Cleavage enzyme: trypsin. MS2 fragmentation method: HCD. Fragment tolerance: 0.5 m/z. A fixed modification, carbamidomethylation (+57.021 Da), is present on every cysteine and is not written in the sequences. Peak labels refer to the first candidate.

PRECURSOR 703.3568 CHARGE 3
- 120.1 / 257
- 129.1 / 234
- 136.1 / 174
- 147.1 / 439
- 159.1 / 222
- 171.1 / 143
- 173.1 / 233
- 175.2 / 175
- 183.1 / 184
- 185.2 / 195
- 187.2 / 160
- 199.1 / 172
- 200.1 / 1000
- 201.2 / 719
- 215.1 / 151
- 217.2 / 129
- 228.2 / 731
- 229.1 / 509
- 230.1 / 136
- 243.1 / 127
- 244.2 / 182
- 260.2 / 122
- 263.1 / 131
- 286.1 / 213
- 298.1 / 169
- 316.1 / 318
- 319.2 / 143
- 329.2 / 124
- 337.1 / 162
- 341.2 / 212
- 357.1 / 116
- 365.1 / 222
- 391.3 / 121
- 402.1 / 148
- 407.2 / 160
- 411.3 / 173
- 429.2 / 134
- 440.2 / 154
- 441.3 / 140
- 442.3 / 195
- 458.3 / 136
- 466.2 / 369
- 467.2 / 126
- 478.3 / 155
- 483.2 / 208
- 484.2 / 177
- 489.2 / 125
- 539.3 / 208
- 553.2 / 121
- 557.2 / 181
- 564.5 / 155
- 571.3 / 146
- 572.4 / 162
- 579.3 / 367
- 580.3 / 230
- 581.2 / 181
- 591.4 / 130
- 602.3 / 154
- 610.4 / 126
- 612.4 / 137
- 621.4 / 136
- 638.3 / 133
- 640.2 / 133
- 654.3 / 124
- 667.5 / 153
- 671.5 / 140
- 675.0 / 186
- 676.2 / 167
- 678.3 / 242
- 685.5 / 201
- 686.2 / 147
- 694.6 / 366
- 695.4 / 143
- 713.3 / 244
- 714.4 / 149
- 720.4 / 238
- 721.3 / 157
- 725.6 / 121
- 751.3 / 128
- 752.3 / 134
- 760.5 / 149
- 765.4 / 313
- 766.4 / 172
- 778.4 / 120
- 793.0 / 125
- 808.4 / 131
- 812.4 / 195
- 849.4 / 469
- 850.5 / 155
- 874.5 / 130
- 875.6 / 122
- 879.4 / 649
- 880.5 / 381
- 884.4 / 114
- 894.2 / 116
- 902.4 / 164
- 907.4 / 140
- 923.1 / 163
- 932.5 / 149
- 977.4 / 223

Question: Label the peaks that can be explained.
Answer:
147.1,y_1 +K
365.1,y_3 +SM
466.2,y_4 +T
579.3,y_5 +I
678.3,y_6 +V
765.4,y_7 +S
879.4,y_8 +N
884.4,y_17^2
228.2,b_2 +NI
341.2,b_3 +I
442.3,b_4 +T
571.3,b_5 +E
129.1,y_1-H2O
200.1,a_2
467.2,y_4+i
766.4,y_7+i
880.5,y_8+i

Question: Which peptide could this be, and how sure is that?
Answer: NIITEGNGTESLNSVITSMK [99%]

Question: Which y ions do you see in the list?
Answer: y1, y3, y4, y5, y6, y7, y8 and y17.